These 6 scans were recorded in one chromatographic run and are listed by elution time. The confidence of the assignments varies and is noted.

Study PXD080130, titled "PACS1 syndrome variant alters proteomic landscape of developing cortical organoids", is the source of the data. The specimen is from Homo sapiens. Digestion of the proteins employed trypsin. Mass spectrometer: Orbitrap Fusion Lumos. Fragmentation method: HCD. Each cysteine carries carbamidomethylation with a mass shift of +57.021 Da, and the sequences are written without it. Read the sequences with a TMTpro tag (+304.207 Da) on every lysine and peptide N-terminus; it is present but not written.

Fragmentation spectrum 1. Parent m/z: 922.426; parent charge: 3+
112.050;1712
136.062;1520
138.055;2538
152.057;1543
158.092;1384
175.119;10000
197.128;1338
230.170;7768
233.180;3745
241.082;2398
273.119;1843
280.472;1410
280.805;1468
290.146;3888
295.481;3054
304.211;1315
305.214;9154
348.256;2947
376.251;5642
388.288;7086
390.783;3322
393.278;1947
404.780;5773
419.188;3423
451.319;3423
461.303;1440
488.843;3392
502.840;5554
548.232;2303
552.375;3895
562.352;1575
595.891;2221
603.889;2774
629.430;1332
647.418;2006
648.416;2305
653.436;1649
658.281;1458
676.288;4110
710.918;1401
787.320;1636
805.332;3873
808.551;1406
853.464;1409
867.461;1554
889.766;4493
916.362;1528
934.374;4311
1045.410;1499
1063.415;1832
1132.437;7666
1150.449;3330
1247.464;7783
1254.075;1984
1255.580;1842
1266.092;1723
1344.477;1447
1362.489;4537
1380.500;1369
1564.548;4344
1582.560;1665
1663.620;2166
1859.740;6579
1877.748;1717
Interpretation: AKPVVSDDDS[Phospho]EEEQEEDR (prob. 0.99)
PTMs: phosphorylation on S10
Molecular formula: C98[13C]14H180N25[15N]4O49P
Share of listed intensity explained: 62%
Bond coverage: 14 of 17
Protein match: SWI/SNF-related matrix-associated actin-dependent regulator of chromatin subfamily A member 4 (SMARCA4, P51532)
Explained peaks: y1 (175.119), cleaved tag (305.214), y10-H3PO4 (1247.464), y9-H3PO4 (1132.437), y16-H3PO4 (1859.740), b2^2 (404.780), b1 (376.251), b4^2 (502.840), y11-H3PO4 (1362.489), parent-H3PO4^3 (889.766), y13-H3PO4 (1564.548), y7 (934.374), y5 (676.288), b5^2 (552.375), y2 (290.146), y6 (805.332), y3 (419.188), a1 (348.256), y4 (548.232), b6^2 (595.891), y14-H3PO4 (1663.620), y2-NH3 (273.119), y8 (1063.415), y6-H2O (787.320), b11-H3PO4^2 (867.461), y7-H2O (916.362), y8-H2O (1045.410), y5-H2O (658.281), b2 (808.551), b8^2 (710.918), y1-NH3 (158.092), internal PV (197.128), internal KPV (629.430)

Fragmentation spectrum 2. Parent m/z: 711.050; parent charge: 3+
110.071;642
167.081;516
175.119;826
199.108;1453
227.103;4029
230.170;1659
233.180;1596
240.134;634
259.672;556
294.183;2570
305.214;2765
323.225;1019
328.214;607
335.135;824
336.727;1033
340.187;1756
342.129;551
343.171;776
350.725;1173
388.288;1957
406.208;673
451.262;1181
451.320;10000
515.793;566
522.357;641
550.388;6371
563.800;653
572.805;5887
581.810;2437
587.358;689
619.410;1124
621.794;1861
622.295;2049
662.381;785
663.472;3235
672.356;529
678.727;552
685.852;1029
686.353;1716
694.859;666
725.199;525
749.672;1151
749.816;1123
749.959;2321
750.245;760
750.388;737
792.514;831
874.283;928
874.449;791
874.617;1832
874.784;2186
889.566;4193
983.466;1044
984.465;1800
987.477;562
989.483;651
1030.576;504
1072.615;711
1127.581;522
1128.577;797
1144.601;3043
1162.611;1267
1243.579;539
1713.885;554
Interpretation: RGS[Phospho]LSNAGDPEIVK (prob. 0.99)
PTMs: phosphorylation on S3
Molecular formula: C76[13C]14H154N21[15N]4O31P
Share of listed intensity explained: 58%
Bond coverage: 7 of 13
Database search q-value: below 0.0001
Protein match: Nardilysin (NRDC, O43847)
Explained peaks: y1 (451.320), y2 (550.388), b9-H3PO4^2 (572.805), y5 (889.566), internal PE (227.103), y3 (663.472), b9-H3PO4 (1144.601), cleaved tag (305.214), b3-H3PO4^2 (294.183), b9^2 M+1 (622.295), b9^2 (621.794), internal PEI (340.187), b11-H3PO4^2 M+1 (686.353), internal PE-CO (199.108), b6-H3PO4^2 (451.262), b4-H3PO4^2 (350.725), b11-H3PO4^2 (685.852), y4 (792.514), b3^2 (343.171), b3-H3PO4 (587.358), b2^2 (259.672), internal DPE (342.129)

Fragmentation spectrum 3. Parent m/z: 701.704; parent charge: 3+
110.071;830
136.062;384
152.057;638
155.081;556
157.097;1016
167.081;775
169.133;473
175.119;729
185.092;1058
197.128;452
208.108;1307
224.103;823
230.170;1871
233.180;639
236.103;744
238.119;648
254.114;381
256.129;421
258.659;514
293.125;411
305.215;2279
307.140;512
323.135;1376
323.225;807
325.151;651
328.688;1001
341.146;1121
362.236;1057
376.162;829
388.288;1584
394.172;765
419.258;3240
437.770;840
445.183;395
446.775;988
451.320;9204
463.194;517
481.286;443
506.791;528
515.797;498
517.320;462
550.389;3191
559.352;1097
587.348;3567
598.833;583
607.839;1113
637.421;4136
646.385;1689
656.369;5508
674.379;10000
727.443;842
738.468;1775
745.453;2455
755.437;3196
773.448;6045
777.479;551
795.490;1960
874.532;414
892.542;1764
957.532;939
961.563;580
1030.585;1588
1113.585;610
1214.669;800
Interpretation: GGPASVPSSS[Phospho]PGTSVK (prob. 0.95)
PTMs: phosphorylation on S10
Molecular formula: C75[13C]14H150N19[15N]4O32P
Share of listed intensity explained: 74%
Bond coverage: 12 of 15
Protein match: Cytoplasmic dynein 1 light intermediate chain 2 (DYNC1LI2, O43237)
Explained peaks: b5 (674.379), y1 (451.320), b6 (773.448), b5-H2O (656.369), y3 (637.421), b4 (587.348), b2 (419.258), b6-H2O (755.437), y2 (550.389), a6 (745.453), cleaved tag (305.215), y5 (795.490), y4 (738.468), y6 (892.542), a5 (646.385), a4 (559.352), internal PS (185.092), b1 (362.236), internal PS-CO (157.097), y6^2 (446.775), b8 (957.532), y6-H2O^2 (437.770), internal PS-H2O (167.081), internal PAS-H2O (238.119), b10-H3PO4 (1113.585), y7-H3PO4 (961.563), internal GP (155.081), y5-H2O (777.479), internal VP-CO (169.133), internal VP (197.128), y7-H3PO4^2 (481.286), internal PAS (256.129), y6-H2O (874.532)

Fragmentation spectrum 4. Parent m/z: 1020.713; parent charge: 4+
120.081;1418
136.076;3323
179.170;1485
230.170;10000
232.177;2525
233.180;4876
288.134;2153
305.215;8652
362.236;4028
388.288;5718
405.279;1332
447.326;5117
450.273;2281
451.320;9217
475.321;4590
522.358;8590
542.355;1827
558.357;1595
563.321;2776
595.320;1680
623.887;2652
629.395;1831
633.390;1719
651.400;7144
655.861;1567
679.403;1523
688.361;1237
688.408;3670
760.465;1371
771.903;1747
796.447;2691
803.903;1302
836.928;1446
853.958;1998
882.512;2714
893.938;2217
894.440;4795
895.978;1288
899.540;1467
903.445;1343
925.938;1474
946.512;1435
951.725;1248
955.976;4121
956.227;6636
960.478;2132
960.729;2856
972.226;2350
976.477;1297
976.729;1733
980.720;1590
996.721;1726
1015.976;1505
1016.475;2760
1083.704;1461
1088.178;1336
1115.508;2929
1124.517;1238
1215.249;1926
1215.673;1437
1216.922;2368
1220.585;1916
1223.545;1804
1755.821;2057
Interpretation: GLM[Oxidation]AGGRPEGQYS[Phospho]EDEDT[Phospho]DTDEYKEAK (prob. 0.95)
PTMs: oxidation on M3, phosphorylation on S13 and phosphorylation on T18
Molecular formula: C147[13C]21H264N36[15N]6O68P2S
Share of listed intensity explained: 45%
Bond coverage: 11 of 26
Protein match: Chaperone Ric-8A (RIC8A, Q9NPQ8)
Explained peaks: y1 (451.320), cleaved tag (305.215), y2 (522.358), y3 (651.400), a2 (447.326), b2 (475.321), b1 (362.236), y6^2 (688.408), immonium Y (136.076), y13-NH3^2 (1115.508), y8^2 (796.447), y5^2 (623.887), y9^2 (853.958), b4-CH4SO (629.395), y4^2 (542.355), y3-H2O (633.390), b9^2 (595.320), b3-CH4SO (558.357), y6-H2O^2 (679.403), b15-H3PO4^2 (925.938), b7-CH4SO (899.540), y4 (1083.704), b7-NH3 (946.512), b13-H3PO4^2 (803.903)

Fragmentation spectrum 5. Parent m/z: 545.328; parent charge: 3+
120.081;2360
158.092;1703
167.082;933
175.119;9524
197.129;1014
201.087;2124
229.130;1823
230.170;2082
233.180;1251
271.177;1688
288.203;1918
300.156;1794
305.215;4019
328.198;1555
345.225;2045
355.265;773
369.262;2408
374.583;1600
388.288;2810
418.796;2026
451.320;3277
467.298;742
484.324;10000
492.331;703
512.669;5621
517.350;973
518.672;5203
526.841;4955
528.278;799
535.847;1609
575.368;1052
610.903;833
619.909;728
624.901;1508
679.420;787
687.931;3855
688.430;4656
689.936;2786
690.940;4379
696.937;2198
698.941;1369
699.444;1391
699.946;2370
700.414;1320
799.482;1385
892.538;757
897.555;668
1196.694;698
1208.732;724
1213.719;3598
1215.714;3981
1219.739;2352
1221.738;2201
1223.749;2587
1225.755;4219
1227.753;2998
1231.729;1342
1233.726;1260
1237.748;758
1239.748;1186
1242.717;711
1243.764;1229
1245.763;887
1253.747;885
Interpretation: KVFS[Phospho]PVIR (prob. 0.99)
PTMs: phosphorylation on S4
Molecular formula: C61[13C]14H127N14[15N]4O19P
Share of listed intensity explained: 37%
Bond coverage: 6 of 7
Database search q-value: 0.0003
Protein match: Protein capicua homolog (CIC, Q96RK0)
Explained peaks: y4 (484.324), y1 (175.119), parent-H3PO4^3 (512.669), b4-H3PO4^2 (526.841), cleaved tag (305.215), b1^2 (369.262), immonium F (120.081), b2^2 (418.796), y2 (288.203), y1-NH3 (158.092), y2-NH3 (271.177), b6-H3PO4^2 (624.901), y7-H3PO4 (799.482), y6-H3PO4 (700.414), b5-H3PO4^2 (575.368), y4-NH3 (467.298), b3^2 (492.331)

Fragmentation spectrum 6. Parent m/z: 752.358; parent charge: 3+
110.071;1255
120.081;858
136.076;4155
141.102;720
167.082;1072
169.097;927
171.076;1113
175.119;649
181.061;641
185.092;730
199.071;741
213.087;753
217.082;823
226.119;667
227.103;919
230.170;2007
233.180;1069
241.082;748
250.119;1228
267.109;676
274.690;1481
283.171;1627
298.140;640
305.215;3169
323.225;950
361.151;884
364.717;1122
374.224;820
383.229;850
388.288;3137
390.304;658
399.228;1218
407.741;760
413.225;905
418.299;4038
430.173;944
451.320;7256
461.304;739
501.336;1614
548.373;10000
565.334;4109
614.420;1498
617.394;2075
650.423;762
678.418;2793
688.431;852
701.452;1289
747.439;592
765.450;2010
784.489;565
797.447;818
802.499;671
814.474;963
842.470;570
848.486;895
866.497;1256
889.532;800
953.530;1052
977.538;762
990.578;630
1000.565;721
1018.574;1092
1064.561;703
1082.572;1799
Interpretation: LM[Oxidation]LSTSEYS[Phospho]QS[Phospho]PK (prob. 0.60) or LM[Oxidation]LSTSEY[Phospho]SQS[Phospho]PK (prob. 0.35)
Protein match: TP53-binding protein 1 (TP53BP1, Q12888)
Explained peaks for the leading candidate: y2 (548.373), y1 (451.320), immonium Y (136.076), b2 (565.334), b1 (418.299), cleaved tag (305.215), b3 (678.418), y3-H3PO4 (617.394), b4 (765.450), b7 (1082.572), b2-CH4SO (501.336), b3-CH4SO (614.420), y2^2 (274.690), b4-CH4SO (701.452), b5 (866.497), b7-CH4SO (1018.574), b6 (953.530), b5-H2O (848.486), internal SE (217.082), b6-CH4SO (889.532), a3 (650.423), internal SE-H2O (199.071), b7-H2O (1064.561), b5-CH4SO (802.499), a1 (390.304), b4-H2O (747.439)